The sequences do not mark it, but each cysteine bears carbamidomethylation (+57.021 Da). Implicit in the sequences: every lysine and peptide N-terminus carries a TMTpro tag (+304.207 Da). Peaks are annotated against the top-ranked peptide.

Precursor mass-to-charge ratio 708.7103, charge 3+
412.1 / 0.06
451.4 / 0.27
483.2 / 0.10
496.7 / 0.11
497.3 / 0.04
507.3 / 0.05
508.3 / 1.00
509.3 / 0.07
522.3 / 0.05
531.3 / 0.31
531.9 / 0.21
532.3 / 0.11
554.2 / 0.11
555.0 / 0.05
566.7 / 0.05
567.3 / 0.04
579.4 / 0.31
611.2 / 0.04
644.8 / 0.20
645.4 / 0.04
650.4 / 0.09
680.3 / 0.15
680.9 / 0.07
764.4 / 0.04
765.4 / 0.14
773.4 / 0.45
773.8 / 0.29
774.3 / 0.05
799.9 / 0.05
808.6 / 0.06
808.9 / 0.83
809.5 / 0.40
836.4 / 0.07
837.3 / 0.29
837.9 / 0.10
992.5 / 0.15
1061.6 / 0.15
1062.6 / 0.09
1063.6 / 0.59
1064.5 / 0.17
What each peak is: y1 +K = 451.4, y2 +G = 508.3, y3 +A = 579.4, y4 +A = 650.4, y5 +D = 765.4, y6 +A = 836.4, y9 +PGA = 1061.6, y9^2 = 531.3, y10^2 +A = 566.7, b8 = 992.5, b8^2 = 496.7, b9 +A = 1063.6, b12^2 +PGA = 644.8, b13^2 +A = 680.3, b15^2 +DA = 773.4, b16^2 +A = 808.9, b17^2 +G = 837.3, y9-H2O^2 = 522.3, b16-H2O^2 = 799.9, y2 M+1 = 509.3, y9 M+1 = 1062.6, b9 M+1 = 1064.5
Ranked matches:
1. GNASGTAEAPGAADAAGK: 99%
Precursor error: -0.6 ppm; Explained intensity: 75%; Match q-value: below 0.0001; Observed mass: 2123.109 Da; Order not fixed by the main ion series: G1-E8, P10-A12

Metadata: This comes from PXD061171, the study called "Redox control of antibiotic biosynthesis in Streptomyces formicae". Organism of origin: Streptomyces formicae. Experimental condition: material: whole-cell biomass; medium: SFM agar; time: 5 days growth. Proteins were subjected to digestion with trypsin. Tandem mass spectra were obtained on Orbitrap Eclipse by means of CID fragmentation. Fragment masses are of low resolution, good to about 0.5 m/z.